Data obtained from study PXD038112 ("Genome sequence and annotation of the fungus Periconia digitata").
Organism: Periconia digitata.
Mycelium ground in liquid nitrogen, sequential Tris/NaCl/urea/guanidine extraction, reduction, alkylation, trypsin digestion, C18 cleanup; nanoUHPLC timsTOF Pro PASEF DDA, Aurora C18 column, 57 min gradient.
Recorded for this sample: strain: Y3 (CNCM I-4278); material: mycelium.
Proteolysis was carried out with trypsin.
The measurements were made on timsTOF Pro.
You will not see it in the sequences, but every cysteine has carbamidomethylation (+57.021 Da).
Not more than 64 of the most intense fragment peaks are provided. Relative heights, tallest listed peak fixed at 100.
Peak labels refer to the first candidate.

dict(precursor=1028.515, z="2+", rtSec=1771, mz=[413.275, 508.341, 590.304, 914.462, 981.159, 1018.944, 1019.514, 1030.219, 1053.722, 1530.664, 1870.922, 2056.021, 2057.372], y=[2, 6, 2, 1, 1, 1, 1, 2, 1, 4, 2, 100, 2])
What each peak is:
590.304 → y5
1530.664 → y15
413.275 → b4
508.341 → b5-H2O
1019.514 → prec-H2O^2
Top candidate: SVLLLPMGSSTDGAHSINEK (0.60)
Measured neutral mass: 2055.015 Da